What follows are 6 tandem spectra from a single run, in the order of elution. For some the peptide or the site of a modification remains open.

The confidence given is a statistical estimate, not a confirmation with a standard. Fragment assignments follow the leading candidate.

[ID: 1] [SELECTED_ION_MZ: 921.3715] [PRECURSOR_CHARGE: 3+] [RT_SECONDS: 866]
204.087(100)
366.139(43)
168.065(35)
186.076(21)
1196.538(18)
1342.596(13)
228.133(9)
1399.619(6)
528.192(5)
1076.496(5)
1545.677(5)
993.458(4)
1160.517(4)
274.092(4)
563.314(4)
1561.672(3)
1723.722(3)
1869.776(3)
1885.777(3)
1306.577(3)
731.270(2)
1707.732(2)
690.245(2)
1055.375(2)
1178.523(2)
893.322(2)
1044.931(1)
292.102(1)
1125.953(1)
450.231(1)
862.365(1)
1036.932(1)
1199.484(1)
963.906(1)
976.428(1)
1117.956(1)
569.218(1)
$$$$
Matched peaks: [(450.231, "y4"), (563.314, "y5"), (168.065, "HexNAc-2H2O oxonium"), (186.076, "HexNAc-H2O oxonium"), (204.087, "HexNAc oxonium"), (366.139, "HexHexNAc oxonium"), (528.192, "Hex2HexNAc oxonium"), (862.365, "Y4^2"), (993.458, "Y0"), (1196.538, "Y1"), (1342.596, "Y1+Fuc"), (1399.619, "Y2"), (1545.677, "Y2+Fuc"), (1561.672, "Y3"), (1723.722, "Y4"), (1885.777, "Y5")]
Rank 1: NNSDISSTR with an N-glycan of about 1769 Da, composition not settled, 0.90

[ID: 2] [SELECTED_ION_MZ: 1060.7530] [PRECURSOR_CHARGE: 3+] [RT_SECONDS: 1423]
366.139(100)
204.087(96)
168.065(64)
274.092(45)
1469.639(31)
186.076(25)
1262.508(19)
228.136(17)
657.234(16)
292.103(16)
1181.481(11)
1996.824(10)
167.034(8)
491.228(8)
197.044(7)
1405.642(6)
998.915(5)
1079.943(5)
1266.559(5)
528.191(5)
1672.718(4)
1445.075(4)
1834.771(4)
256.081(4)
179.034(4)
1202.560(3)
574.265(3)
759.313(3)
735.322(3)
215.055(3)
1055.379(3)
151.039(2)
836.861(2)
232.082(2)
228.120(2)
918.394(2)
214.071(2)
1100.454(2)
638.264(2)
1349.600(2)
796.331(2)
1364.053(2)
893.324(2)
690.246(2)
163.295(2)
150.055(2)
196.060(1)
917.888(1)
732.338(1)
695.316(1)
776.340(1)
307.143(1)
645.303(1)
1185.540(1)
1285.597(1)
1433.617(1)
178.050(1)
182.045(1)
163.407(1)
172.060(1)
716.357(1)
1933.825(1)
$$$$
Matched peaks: [(307.143, "y2"), (491.228, "y4"), (638.264, "y5"), (796.331, "y7"), (776.340, "b7"), (574.265, "y5-64"), (645.303, "y6-64"), (732.338, "y7-64"), (759.313, "b7-17"), (168.065, "HexNAc-2H2O oxonium"), (186.076, "HexNAc-H2O oxonium"), (204.087, "HexNAc oxonium"), (274.092, "NeuAc-H2O oxonium"), (292.103, "NeuAc oxonium"), (366.139, "HexHexNAc oxonium"), (528.191, "Hex2HexNAc oxonium"), (657.234, "HexHexNAcNeuAc oxonium"), (735.322, "Y1^2"), (836.861, "Y2^2"), (917.888, "Y3^2"), (998.915, "Y4^2"), (1079.943, "Y5^2"), (1266.559, "Y0"), (1469.639, "Y1"), (1672.718, "Y2"), (1834.771, "Y3"), (1996.824, "Y4"), (918.394, "Y3^2 isotope")]
Rank 1: LGN[Glycan:HexNAc4Hex5NeuAc1]WSAM[Oxidation]PSC[Carbamidomethyl]K, 0.90
PTMs: an N-glycan of composition HexNAc4Hex5NeuAc1 on N3, oxidation on M7 and carbamidomethylation on C10
Explained intensity: 79%

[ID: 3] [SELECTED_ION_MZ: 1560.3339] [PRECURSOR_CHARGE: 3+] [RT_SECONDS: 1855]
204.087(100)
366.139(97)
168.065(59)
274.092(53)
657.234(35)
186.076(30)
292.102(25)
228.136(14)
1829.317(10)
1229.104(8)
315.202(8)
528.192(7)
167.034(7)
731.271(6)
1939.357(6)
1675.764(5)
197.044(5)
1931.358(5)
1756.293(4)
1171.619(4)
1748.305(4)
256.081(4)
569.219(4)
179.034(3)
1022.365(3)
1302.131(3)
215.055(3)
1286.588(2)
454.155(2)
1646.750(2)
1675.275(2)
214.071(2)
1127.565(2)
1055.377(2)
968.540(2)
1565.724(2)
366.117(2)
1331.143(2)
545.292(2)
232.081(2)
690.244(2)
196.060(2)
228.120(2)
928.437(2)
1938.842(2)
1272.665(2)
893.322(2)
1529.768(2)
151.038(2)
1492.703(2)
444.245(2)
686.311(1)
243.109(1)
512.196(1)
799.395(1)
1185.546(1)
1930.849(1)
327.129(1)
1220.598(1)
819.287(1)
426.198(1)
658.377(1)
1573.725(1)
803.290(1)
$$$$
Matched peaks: [(315.202, "y3"), (444.245, "y4"), (545.292, "y5"), (658.377, "y6"), (968.540, "y9"), (686.311, "b7"), (799.395, "b8"), (928.437, "b9"), (1185.546, "b12"), (1286.588, "b13"), (327.129, "b4-18"), (426.198, "b5-18"), (168.065, "HexNAc-2H2O oxonium"), (186.076, "HexNAc-H2O oxonium"), (204.087, "HexNAc oxonium"), (274.092, "NeuAc-H2O oxonium"), (292.102, "NeuAc oxonium"), (366.139, "HexHexNAc oxonium"), (512.196, "HexHexNAcFuc oxonium"), (528.192, "Hex2HexNAc oxonium"), (657.234, "HexHexNAcNeuAc oxonium"), (1127.565, "Y0^2"), (1229.104, "Y1^2"), (1302.131, "Y1+Fuc^2"), (1492.703, "Y4^2"), (1573.725, "Y5^2"), (228.136, "NL internal"), (243.109, "NQ internal")]
Rank 1: ADGTVNQIEGEATPVN[Glycan:HexNAc5Hex6Fuc1NeuAc1]LTEPAK, 0.90
PTMs: an N-glycan of composition HexNAc5Hex6Fuc1NeuAc1 on N16
Explained intensity: 81%

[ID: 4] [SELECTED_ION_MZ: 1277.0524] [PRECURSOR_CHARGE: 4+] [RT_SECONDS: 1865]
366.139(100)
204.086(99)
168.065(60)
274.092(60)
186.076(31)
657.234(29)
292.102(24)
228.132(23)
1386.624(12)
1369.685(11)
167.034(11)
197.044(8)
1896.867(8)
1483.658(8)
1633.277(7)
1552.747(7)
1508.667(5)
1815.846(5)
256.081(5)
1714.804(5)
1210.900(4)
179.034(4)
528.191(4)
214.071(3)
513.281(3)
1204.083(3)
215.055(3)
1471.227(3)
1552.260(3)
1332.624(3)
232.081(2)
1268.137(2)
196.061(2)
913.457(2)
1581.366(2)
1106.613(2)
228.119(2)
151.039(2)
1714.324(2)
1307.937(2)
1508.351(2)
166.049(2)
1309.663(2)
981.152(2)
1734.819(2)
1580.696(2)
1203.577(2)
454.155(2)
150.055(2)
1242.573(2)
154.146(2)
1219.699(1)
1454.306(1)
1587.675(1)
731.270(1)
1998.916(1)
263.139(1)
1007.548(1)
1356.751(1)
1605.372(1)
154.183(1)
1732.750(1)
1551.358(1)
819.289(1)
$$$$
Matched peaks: [(263.139, "b2"), (513.281, "b4"), (1007.548, "b8"), (1106.613, "b9"), (1219.699, "b10"), (1356.751, "b11"), (168.065, "HexNAc-2H2O oxonium"), (186.076, "HexNAc-H2O oxonium"), (204.086, "HexNAc oxonium"), (274.092, "NeuAc-H2O oxonium"), (292.102, "NeuAc oxonium"), (366.139, "HexHexNAc oxonium"), (528.191, "Hex2HexNAc oxonium"), (657.234, "HexHexNAcNeuAc oxonium"), (913.457, "Y1^3"), (981.152, "Y2^3"), (1268.137, "Y0^2"), (1369.685, "Y1^2"), (1471.227, "Y2^2"), (1552.260, "Y3^2"), (1633.277, "Y4^2")]
Rank 1: VYIHPFHLVIHN[Glycan:HexNAc5Hex6NeuAc2]ESTC[Carbamidomethyl]EQLAK, 0.90
PTMs: an N-glycan of composition HexNAc5Hex6NeuAc2 on N12 and carbamidomethylation on C16
Explained intensity: 74%

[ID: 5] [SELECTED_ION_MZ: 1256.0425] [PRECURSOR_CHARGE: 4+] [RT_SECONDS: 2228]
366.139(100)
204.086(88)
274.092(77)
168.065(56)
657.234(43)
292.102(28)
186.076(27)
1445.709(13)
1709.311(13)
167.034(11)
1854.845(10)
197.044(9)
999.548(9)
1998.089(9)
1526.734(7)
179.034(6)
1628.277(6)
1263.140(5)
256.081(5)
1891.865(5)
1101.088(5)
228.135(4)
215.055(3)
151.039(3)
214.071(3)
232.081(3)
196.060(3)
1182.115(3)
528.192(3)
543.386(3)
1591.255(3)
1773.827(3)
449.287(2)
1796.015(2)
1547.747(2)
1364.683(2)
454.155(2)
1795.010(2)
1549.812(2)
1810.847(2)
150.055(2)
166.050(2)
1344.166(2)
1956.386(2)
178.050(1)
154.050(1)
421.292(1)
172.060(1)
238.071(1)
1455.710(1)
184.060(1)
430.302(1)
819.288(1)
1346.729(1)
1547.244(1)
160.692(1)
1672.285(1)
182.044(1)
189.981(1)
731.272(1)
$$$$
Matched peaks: [(430.302, "y4"), (543.386, "y5"), (1346.729, "y12"), (449.287, "b4"), (421.292, "a4"), (168.065, "HexNAc-2H2O oxonium"), (186.076, "HexNAc-H2O oxonium"), (204.086, "HexNAc oxonium"), (274.092, "NeuAc-H2O oxonium"), (292.102, "NeuAc oxonium"), (366.139, "HexHexNAc oxonium"), (528.192, "Hex2HexNAc oxonium"), (657.234, "HexHexNAcNeuAc oxonium"), (999.548, "Y1^2"), (1101.088, "Y2^2"), (1182.115, "Y3^2"), (1263.140, "Y4^2"), (1344.166, "Y5^2"), (1795.010, "Y0"), (1998.089, "Y1"), (228.135, "QV internal"), (1796.015, "Y0 isotope")]
Rank 1: VVLHPN[Glycan:HexNAc6Hex7NeuAc3]YSQVDIGLIK, 0.90
PTMs: an N-glycan of composition HexNAc6Hex7NeuAc3 on N6
Explained intensity: 77%

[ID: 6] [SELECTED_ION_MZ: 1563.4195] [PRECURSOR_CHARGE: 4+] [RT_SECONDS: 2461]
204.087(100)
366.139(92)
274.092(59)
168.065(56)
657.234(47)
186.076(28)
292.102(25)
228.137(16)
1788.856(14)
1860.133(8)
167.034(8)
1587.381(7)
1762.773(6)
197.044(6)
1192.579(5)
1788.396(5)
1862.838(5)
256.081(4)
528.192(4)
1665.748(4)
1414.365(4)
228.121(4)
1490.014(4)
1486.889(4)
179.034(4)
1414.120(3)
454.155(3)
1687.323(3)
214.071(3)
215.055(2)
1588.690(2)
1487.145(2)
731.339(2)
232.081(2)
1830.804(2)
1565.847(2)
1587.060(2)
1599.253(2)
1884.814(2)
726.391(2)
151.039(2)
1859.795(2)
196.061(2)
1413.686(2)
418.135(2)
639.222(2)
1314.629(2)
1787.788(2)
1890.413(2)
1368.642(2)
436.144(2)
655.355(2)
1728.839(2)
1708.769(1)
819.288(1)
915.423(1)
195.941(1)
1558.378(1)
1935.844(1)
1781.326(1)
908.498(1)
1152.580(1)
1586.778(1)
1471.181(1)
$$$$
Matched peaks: no ion series assigned
Rank 1: unassigned

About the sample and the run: Protein digestion was performed with trypsin. The technique used to fragment the peptides was HCD.